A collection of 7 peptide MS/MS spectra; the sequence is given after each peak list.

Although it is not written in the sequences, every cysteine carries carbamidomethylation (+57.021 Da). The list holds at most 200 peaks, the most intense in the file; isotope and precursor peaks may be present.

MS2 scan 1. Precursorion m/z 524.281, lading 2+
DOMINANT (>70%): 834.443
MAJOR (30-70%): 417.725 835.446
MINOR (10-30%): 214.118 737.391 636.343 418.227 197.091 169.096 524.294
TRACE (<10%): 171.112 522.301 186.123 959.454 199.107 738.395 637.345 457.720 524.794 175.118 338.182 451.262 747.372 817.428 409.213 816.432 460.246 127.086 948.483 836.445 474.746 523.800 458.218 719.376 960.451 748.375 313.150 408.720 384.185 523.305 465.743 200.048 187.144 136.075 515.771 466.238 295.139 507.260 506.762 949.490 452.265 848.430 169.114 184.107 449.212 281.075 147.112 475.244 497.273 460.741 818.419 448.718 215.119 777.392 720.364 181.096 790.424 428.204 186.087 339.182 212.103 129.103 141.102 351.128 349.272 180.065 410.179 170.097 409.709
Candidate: VNPTNALYR
Est. probability: 99%
Alternatives: nothing close
Bond coverage: 8 of 8
Explained peaks: {"175.118": "y1", "338.182": "y2", "451.262": "y3", "522.301": "y4", "636.343": "y5", "737.391": "y6", "834.443": "y7", "417.725": "y7^2", "948.483": "y8", "474.746": "y8^2", "214.118": "b2", "719.376": "y6-H2O", "720.364": "y6-NH3", "816.432": "y7-H2O", "408.720": "y7-H2O^2", "409.213": "y7-NH3^2", "465.743": "y8-H2O^2", "466.238": "y8-NH3^2", "197.091": "b2-NH3", "186.123": "a2", "515.771": "p-NH3^2", "171.112": "int PT-CO", "181.096": "int PT-H2O", "184.107": "int NP-CO", "186.087": "int NA", "199.107": "int PT", "212.103": "int NP", "295.139": "int NPT-H2O", "313.150": "int NPT", "384.185": "int PTNA", "497.273": "int PTNAL", "136.075": "imm Y", "215.119": "b2 M+1", "418.227": "y7^2 M+1", "452.265": "y3 M+1", "475.244": "y8^2 M+1", "523.305": "y4 M+1", "637.345": "y5 M+1", "738.395": "y6 M+1", "835.446": "y7 M+1", "836.445": "y7 M+2", "949.490": "y8 M+1"}

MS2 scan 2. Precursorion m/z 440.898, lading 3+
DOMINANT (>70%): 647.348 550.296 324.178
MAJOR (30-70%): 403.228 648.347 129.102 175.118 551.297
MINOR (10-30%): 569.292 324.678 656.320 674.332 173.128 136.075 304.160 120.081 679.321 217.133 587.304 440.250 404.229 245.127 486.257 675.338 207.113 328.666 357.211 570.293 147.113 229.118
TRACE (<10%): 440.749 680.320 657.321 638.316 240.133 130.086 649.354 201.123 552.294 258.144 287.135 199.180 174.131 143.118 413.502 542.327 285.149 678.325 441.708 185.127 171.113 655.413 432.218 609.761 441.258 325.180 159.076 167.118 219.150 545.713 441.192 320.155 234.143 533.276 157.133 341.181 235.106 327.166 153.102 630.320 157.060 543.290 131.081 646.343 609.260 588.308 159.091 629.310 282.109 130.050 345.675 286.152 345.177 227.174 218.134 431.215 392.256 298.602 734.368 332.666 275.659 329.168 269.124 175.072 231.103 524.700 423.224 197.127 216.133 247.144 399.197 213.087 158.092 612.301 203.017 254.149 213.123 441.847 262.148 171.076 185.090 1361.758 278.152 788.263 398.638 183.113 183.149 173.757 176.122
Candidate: KEVETSPFVER
Est. probability: 99%
Alternatives: nothing close
Bond coverage: 9 of 10
Explained peaks: {"175.118": "y1", "304.160": "y2", "403.228": "y3", "550.296": "y4", "647.348": "y5", "324.178": "y5^2", "258.144": "b2", "357.211": "b3", "486.257": "b4", "587.304": "b5", "674.332": "b6", "158.092": "y1-NH3", "286.152": "y2-H2O", "287.135": "y2-NH3", "630.320": "y5-NH3", "240.133": "b2-H2O", "569.292": "b5-H2O", "285.149": "b5-H2O^2", "656.320": "b6-H2O", "328.666": "b6-H2O^2", "185.090": "int SP", "201.123": "int EV-CO", "217.133": "int PF-CO", "219.150": "int FV-CO", "229.118": "int EV", "245.127": "int PF", "247.144": "int FV", "120.081": "imm F", "176.122": "y1 M+1", "218.134": "int PF-CO M+1", "324.678": "y5^2 M+1", "325.180": "y5^2 M+2", "329.168": "b6-H2O^2 M+1", "404.229": "y3 M+1", "551.297": "y4 M+1", "570.293": "b5-H2O M+1", "588.308": "b5 M+1", "648.347": "y5 M+1", "649.354": "y5 M+2", "657.321": "b6-H2O M+1", "675.338": "b6 M+1"}

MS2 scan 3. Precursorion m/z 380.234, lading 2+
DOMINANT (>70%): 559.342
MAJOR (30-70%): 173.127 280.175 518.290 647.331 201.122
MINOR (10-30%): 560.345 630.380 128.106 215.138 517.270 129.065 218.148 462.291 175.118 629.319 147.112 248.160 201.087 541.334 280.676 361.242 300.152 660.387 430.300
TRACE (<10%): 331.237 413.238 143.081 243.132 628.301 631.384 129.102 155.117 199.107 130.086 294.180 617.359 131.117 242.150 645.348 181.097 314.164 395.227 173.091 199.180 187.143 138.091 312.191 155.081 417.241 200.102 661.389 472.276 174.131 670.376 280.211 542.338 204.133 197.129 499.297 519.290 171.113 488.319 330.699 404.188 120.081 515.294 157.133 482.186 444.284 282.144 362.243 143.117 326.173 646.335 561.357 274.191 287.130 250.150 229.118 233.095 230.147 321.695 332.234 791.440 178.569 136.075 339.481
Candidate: VTPTLTK
Est. probability: 99%
Alternatives: nothing close
Bond coverage: 6 of 6
Explained peaks: {"147.112": "y1", "248.160": "y2", "361.242": "y3", "462.291": "y4", "559.342": "y5", "280.175": "y5^2", "660.387": "y6", "330.699": "y6^2", "201.122": "b2", "129.102": "y1-H2O", "130.086": "y1-NH3", "230.147": "y2-H2O", "444.284": "y4-H2O", "541.334": "y5-H2O", "321.695": "y6-H2O^2", "173.127": "a2", "171.113": "int TP-CO", "181.097": "int TP-H2O", "187.143": "int TL-CO", "197.129": "int TL-H2O", "199.107": "int TP", "215.138": "int TL", "282.144": "int TPT-H2O", "294.180": "int PTL-H2O", "300.152": "int TPT", "312.191": "int PTL", "413.238": "int TPTL", "174.131": "a2 M+1", "280.676": "y5^2 M+1", "362.243": "y3 M+1", "542.338": "y5-H2O M+1", "560.345": "y5 M+1", "661.389": "y6 M+1"}

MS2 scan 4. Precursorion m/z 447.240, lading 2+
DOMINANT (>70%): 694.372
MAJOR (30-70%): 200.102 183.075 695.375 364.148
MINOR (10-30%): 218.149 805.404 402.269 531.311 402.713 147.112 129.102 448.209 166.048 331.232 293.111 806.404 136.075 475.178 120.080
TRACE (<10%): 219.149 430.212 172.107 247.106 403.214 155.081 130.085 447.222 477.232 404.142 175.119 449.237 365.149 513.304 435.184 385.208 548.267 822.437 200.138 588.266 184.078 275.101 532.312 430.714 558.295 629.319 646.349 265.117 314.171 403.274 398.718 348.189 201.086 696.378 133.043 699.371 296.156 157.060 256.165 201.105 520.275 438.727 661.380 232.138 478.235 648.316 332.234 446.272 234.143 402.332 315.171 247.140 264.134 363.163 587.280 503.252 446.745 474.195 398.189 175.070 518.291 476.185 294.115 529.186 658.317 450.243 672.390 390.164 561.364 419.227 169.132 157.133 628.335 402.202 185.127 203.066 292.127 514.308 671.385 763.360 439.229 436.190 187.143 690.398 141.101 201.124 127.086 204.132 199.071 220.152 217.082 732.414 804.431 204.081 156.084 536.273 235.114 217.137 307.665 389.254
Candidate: AQYEALAK
Est. probability: 99%
Alternatives: nothing close
Bond coverage: 7 of 7
Explained peaks: {"147.112": "y1", "218.149": "y2", "331.232": "y3", "402.269": "y4", "531.311": "y5", "694.372": "y6", "822.437": "y7", "200.102": "b2", "363.163": "b3", "129.102": "y1-H2O", "130.085": "y1-NH3", "200.138": "y2-H2O", "201.124": "y2-NH3", "513.304": "y5-H2O", "805.404": "y7-NH3", "402.713": "y7-H2O^2", "183.075": "b2-NH3", "474.195": "b4-H2O", "475.178": "b4-NH3", "658.317": "b6-H2O", "172.107": "a2", "438.727": "p-NH3^2", "157.133": "int AL-CO", "185.127": "int AL", "201.086": "int EA", "256.165": "int ALA", "264.134": "int QY-CO", "265.117": "int YE-CO", "275.101": "int YE-H2O", "292.127": "int QY", "293.111": "int YE", "314.171": "int EAL", "364.148": "int YEA", "385.208": "int EALA", "477.232": "int YEAL", "136.075": "imm Y", "184.078": "b2-NH3 M+1", "201.105": "b2 M+1", "294.115": "int YE M+1", "332.234": "y3 M+1", "365.149": "int YEA M+1", "403.214": "y7-H2O^2 M+1", "439.229": "p-NH3^2 M+1", "476.185": "b4-NH3 M+1", "478.235": "int YEAL M+1", "514.308": "y5-H2O M+1", "532.312": "y5 M+1", "695.375": "y6 M+1", "696.378": "y6 M+2", "806.404": "y7-NH3 M+1"}

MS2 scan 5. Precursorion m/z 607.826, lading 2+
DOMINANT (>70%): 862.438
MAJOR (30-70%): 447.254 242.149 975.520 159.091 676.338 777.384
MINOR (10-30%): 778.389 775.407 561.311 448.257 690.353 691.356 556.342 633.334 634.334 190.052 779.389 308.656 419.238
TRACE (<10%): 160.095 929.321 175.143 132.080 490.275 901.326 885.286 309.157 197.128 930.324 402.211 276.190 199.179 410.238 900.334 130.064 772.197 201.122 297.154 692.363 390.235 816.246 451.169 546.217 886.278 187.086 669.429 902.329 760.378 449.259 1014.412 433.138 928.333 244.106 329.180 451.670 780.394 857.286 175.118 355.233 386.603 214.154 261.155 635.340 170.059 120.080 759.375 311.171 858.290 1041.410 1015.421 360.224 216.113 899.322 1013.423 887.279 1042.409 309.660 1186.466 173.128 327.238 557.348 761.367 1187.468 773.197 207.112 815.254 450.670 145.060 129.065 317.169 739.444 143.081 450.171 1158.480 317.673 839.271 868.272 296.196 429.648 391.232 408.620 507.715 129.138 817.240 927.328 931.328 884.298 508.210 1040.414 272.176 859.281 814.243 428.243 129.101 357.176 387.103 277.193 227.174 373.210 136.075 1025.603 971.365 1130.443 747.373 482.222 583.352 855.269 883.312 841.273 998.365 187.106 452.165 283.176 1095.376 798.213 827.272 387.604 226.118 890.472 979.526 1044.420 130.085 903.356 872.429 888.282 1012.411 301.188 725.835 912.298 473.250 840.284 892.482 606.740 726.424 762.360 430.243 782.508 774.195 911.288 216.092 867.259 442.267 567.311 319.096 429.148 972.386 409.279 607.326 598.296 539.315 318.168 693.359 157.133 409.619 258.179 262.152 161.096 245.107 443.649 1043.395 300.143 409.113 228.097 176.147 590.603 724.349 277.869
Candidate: (+42.01)-M(+15.99)ENLIPVVNK
Est. probability: 90%
Alternatives: nothing close
Bond coverage: 7 of 9
Explained peaks: {"261.155": "y2", "360.224": "y3", "556.342": "y5", "669.429": "y6", "782.508": "y7", "1025.603": "y9", "190.052": "b1", "319.096": "b2", "433.138": "b3", "546.217": "b4", "129.101": "y1-H2O", "130.085": "y1-NH3", "442.267": "y4-NH3", "539.315": "y5-NH3", "482.222": "b4-CH4SO", "692.363": "b6-CH4SO", "557.348": "y5 M+1"}

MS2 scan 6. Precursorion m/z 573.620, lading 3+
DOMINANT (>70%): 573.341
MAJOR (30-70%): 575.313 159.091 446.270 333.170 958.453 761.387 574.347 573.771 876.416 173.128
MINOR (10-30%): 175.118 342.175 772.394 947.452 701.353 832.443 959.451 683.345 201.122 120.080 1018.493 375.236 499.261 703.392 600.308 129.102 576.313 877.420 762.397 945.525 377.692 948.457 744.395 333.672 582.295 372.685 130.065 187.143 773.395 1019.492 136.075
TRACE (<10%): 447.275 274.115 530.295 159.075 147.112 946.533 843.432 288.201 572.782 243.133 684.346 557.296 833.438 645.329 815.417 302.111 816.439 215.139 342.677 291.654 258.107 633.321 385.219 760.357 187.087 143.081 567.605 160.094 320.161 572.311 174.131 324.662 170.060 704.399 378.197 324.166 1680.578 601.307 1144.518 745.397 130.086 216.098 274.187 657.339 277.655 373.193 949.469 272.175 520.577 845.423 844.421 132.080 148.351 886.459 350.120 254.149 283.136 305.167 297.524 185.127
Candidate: RLDNTTAADWEASLR
Est. probability: 99%
Alternatives: nothing close
Bond coverage: 12 of 14
Explained peaks: {"175.118": "y1", "288.201": "y2", "375.236": "y3", "446.270": "y4", "575.313": "y5", "761.387": "y6", "876.416": "y7", "947.452": "y8", "1018.493": "y9", "385.219": "b3", "499.261": "b4", "600.308": "b5", "701.353": "b6", "772.394": "b7", "843.432": "b8", "958.453": "b9", "557.296": "y5-H2O", "372.685": "y6-NH3^2", "582.295": "b5-H2O", "291.654": "b5-H2O^2", "683.345": "b6-H2O", "342.175": "b6-H2O^2", "377.692": "b7-H2O^2", "572.311": "a5", "744.395": "a7", "143.081": "int AA", "159.075": "int AS", "173.128": "int SL-CO", "201.122": "int SL", "216.098": "int NT", "258.107": "int AAD", "274.115": "int DW-CO", "302.111": "int DW", "159.091": "imm W", "160.094": "imm W M+1", "174.131": "int SL-CO M+1", "342.677": "b6-H2O^2 M+1", "378.197": "b7-H2O^2 M+1", "447.275": "y4 M+1", "576.313": "y5 M+1", "601.307": "b5 M+1", "684.346": "b6-H2O M+1", "745.397": "a7 M+1", "762.397": "y6 M+1", "773.395": "b7 M+1", "877.420": "y7 M+1", "948.457": "y8 M+1", "959.451": "b9 M+1", "1019.492": "y9 M+1"}

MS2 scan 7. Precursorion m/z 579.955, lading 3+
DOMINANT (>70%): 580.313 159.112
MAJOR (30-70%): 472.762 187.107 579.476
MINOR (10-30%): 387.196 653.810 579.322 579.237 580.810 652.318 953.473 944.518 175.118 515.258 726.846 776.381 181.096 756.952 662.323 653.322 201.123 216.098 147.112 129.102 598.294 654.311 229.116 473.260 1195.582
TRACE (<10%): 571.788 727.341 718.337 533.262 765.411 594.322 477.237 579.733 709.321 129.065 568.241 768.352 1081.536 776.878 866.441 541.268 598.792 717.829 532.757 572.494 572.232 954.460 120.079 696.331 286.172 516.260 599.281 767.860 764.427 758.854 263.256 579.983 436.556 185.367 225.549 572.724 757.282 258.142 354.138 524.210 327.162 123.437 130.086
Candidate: SVVEQNQSTIHQPDR
Est. probability: 99%
Alternatives: nothing close
Bond coverage: 12 of 14
Explained peaks: {"175.118": "y1", "387.196": "y3", "515.258": "y4", "652.318": "y5", "765.411": "y6", "866.441": "y7", "953.473": "y8", "477.237": "y8^2", "1081.536": "y9", "541.268": "y9^2", "1195.582": "y10", "598.294": "y10^2", "662.323": "y11^2", "726.846": "y12^2", "776.381": "y13^2", "187.107": "b2", "286.172": "b3", "532.757": "y9-NH3^2", "653.810": "y11-NH3^2", "717.829": "y12-H2O^2", "718.337": "y12-NH3^2", "767.860": "y13-NH3^2", "768.352": "b7-NH3", "159.112": "a2", "201.123": "int VE-CO", "216.098": "int QS", "229.116": "int VE", "516.260": "y4 M+1", "533.262": "y9-NH3^2 M+1", "598.792": "y10^2 M+1", "653.322": "y5 M+1", "654.311": "y11-NH3^2 M+1", "776.878": "y13^2 M+1"}

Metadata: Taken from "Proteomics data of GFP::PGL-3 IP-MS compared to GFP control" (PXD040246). The origin of the sample is Caenorhabditis elegans. Enzyme: trypsin. The instrument was Orbitrap Exploris 480, and the fragmentation method was HCD.